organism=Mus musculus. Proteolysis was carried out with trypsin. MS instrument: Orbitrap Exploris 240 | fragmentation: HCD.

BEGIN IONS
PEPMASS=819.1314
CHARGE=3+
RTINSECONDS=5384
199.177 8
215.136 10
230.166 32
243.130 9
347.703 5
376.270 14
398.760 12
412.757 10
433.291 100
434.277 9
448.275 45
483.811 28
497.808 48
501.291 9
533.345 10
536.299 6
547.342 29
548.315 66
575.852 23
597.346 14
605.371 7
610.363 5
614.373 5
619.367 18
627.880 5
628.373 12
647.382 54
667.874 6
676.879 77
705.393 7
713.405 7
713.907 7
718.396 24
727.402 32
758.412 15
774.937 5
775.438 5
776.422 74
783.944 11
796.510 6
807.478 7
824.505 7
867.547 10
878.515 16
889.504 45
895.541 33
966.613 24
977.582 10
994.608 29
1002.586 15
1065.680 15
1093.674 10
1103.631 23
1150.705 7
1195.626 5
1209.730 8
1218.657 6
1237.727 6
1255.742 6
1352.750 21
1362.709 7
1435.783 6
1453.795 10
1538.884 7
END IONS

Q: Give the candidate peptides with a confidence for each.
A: (+229.16)-DRLPLAVVGSN(+0.98)TIIEVN(+0.98)GK(+229.16) [confident, 99%]

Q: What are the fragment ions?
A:
ion	m/z
y1	376.270
y2	433.291
y3	548.315
y4	647.382
y5	776.422
y6	889.504
y7	1002.586
y8	1103.631
y9	1218.657
y11	1362.709
b2	501.291
b3	614.373
b5	824.505
b5 2+	412.757
b6	895.541
b6 2+	448.275
b7	994.608
b7 2+	497.808
b8	1093.674
b8 2+	547.342
b9	1150.705
b9 2+	575.852
b10	1237.727
b10 2+	619.367
b11	1352.750
b11 2+	676.879
b12	1453.795
b12 2+	727.402
b13 2+	783.944
y5-H2O	758.412
b3-NH3	597.346
b4-NH3 2+	347.703
b5-NH3	807.478
b6-NH3	878.515
b7-NH3	977.582
b10-H2O 2+	610.363
b11-H2O 2+	667.874
b12-H2O	1435.783
b12-H2O 2+	718.396
b13-H2O 2+	774.937
a5	796.510
a6	867.547
a7	966.613
a8	1065.680
a10	1209.730
internal-TI	215.136
internal-IE	243.130
tag ion	230.166
b13-H2O 2+ iso1	775.438

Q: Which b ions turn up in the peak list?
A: b2, b3, b5, b6, b7, b8, b9, b10, b11, b12 and b13.

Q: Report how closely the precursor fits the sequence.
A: Against the calculated m/z of 819.1439, the error is -15.3 ppm.

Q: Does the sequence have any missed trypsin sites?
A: The chain stayed uncut after R2, which makes 1.